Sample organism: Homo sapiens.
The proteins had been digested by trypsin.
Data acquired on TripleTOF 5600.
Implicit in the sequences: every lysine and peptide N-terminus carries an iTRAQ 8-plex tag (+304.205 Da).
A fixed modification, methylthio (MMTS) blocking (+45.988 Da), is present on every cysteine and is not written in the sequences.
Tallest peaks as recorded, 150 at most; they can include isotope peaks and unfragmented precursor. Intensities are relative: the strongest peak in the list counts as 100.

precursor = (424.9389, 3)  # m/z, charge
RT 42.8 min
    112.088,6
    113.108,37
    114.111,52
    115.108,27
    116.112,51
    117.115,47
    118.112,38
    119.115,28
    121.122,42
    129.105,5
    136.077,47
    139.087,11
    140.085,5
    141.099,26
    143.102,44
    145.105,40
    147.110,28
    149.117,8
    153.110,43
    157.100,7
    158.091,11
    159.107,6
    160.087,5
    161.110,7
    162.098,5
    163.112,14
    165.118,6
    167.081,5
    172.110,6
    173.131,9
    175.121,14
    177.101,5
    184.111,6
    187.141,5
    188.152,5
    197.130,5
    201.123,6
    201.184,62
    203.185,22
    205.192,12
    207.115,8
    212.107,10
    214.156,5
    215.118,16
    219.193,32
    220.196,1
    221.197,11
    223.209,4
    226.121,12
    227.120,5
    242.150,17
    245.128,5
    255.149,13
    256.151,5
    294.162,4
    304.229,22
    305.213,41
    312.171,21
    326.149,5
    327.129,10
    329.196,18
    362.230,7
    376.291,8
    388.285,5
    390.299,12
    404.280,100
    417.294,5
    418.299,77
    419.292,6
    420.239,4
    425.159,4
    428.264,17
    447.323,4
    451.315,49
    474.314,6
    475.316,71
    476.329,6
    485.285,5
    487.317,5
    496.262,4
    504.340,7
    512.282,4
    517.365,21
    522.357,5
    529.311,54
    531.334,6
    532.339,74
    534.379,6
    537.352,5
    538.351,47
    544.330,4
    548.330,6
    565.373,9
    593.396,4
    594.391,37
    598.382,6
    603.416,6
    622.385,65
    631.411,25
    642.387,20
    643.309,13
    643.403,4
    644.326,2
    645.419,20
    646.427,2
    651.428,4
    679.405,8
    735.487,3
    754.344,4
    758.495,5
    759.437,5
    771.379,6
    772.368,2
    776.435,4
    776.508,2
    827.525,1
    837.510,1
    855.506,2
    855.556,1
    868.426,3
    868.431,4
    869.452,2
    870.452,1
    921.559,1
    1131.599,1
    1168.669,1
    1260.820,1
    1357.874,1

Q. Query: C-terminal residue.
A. It is arginine (R).

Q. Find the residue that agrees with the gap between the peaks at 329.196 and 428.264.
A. The two peaks differ by 99.068; this matches valine (V), residue mass 99.068.

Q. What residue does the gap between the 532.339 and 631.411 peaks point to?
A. Subtraction gives 99.072, which matches the residue mass of valine (V) (99.068).

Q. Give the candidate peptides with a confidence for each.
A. LNVITVGPR
Posterior probability: 0.90

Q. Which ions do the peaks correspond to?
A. immonium R-NH3 = 112.088; reporter = 113.108; reporter = 114.111; reporter = 115.108; reporter = 116.112; reporter = 117.115; reporter = 118.112; reporter = 119.115; reporter = 121.122; y1-NH3 = 158.091; y1 = 175.121; y2-NH3 = 255.149; y2-NH3 M+1 = 256.151; cleaved tag = 305.213; y3-NH3 = 312.171; y3 = 329.196; y7-H2O²⁺ = 362.230; a1 = 390.299; b1 = 418.299; y4 = 428.264; a2 = 504.340; y5-NH3 = 512.282; y5 = 529.311; b2 = 532.339; a3 = 603.416; b3 = 631.411; y6 = 642.387; b5-H2O = 827.525; y8-H2O = 837.510; y8 = 855.506

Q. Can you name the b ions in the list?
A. b1, b2 and b3.